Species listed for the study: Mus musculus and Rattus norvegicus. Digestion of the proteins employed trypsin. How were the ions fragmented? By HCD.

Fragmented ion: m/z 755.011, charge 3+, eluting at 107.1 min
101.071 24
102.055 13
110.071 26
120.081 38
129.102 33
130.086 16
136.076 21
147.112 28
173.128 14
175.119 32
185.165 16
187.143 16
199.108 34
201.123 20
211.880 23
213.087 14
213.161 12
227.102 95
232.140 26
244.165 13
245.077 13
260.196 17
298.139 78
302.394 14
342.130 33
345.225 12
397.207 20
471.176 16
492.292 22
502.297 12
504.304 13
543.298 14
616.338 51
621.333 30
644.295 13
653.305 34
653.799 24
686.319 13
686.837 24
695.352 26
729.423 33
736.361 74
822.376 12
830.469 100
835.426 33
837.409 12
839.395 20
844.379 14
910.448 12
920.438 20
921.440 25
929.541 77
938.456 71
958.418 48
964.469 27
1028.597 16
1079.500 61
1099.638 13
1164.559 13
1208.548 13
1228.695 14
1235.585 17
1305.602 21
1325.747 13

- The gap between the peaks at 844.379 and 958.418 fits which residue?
  The gap comes to 114.039. The residue that fits is asparagine (N), residue mass 114.043.

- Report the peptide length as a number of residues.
  It has 20 residues.

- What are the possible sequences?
  DKNAQESANPEDEVDEFLGR
Estimated probability: 99%

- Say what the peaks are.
  imm(Q): 101.071
imm(E): 102.055
imm(F): 120.081
y1: 175.119
b2-NH3: 227.102
y2: 232.140
int PED: 342.130
y3: 345.225
int PEDE: 471.176
y4: 492.292
y5: 621.333
y11-H2O++: 644.295
y11++: 653.305
y11++ isotope: 653.799
b6: 686.319
y6: 736.361
y7: 835.426
b8: 844.379
b9: 958.418
y8: 964.469
y9: 1079.500
y10: 1208.548
y11: 1305.602
Likely interfering peptide: VLNGPDGEGVPEAVVTLNNQIK (3+, m/z 755.07): y1 147.112, b2 213.161, y2 260.196, y4 502.297, y5 616.338, y6 729.423, y7 830.469, b9 839.395, y8 929.541, b10 938.456, y9 1028.597, y10 1099.638, b12 1164.559, y11 1228.695, b13 1235.585, y12 1325.747